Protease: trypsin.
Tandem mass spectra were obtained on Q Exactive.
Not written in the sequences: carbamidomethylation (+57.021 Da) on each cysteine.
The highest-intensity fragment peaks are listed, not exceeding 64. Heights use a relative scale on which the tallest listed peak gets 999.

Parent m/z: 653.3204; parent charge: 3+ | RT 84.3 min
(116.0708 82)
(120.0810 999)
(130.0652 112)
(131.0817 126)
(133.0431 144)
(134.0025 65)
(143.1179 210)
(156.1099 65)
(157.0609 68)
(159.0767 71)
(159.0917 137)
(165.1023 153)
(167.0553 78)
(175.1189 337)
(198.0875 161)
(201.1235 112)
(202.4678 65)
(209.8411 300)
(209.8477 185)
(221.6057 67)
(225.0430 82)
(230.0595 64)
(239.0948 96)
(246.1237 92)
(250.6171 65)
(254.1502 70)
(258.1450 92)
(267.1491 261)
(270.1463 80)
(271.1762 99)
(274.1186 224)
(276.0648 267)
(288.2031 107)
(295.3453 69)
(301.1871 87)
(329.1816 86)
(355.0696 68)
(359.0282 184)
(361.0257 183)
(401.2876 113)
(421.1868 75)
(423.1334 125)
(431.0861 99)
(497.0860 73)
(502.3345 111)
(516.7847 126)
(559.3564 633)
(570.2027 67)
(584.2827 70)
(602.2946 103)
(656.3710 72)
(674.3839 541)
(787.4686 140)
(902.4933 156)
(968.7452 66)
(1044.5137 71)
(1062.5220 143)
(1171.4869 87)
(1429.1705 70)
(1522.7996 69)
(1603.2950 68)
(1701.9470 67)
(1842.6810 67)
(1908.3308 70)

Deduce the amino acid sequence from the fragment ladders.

Charge 3+ and m/z 653.3204 put the neutral mass of the precursor at 1956.939 Da.

y ladder from the C-terminus, baseline water + proton = 19.018:
y1 175.1189: +156.1011 = R
y2 288.2031: +113.0842 = L/I
y3 401.2876: +113.0845 = L/I
y4 502.3345: +101.0469 = T
y5 559.3564: +57.0219 = G
y6 674.3839: +115.0275 = D
y7 787.4686: +113.0847 = L/I
y8 902.4933: +115.0247 = D
y9 1062.5220: +160.0287 = C(+57.02)
Remainder from the last y ion to MH+: 895.42 = a gap of unknown composition

b fragments, read from the N-terminus, starting with one proton (1.007):
b2 159.0767: +158.0694 = a gap, perhaps A + S, or G + T
b4 329.1816: +170.1049 = a gap, perhaps A + V, or G + L/I
b6 602.2946: +273.1130 = a gap, perhaps C(+57.02) + L/I, or S + W
b? 1171.4869: +569.1923 = a gap of unknown composition

The complement of y 1062.5220 lies 294.14 from b 602.2946: a mass that would fit F + F

Sequence with mass gaps: [158.0694 Da][170.1049 Da][273.1130 Da][294.14 Da]CDLDGTLLR. L is written for L/I.

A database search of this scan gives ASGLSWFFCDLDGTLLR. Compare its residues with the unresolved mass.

AS weighs 158.069, for the gap of 158.0694.
GL weighs 170.106, for the gap of 170.1049.
SW weighs 273.111, for the gap of 273.1130.
FF weighs 294.137, for the gap of 294.14.
Total: 1956.940 Da calculated, 1956.939 Da from the precursor.

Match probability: 0.99
Peak annotations: [(120.08, "immonium F"), (131.08, "a2"), (133.04, "immonium C(cam)"), (159.08, "b2"), (159.09, "immonium W"), (175.12, "y1"), (198.09, "b3-H2O"), (201.12, "internal-LS"), (246.12, "internal-SW-CO"), (258.15, "internal-SGL"), (271.18, "y2-NH3"), (274.12, "internal-SW"), (276.06, "internal-CD"), (288.20, "y2"), (301.19, "a4"), (329.18, "b4"), (401.29, "y3"), (421.19, "internal-SWF"), (423.13, "internal-FCD"), (502.33, "y4"), (559.36, "y5"), (570.20, "internal-FFCD"), (584.28, "b6-H2O"), (602.29, "b6"), (656.37, "y6-H2O"), (674.38, "y6"), (787.47, "y7"), (902.49, "y8"), (1044.51, "y9-H2O"), (1062.52, "y9"), (1171.49, "b10")]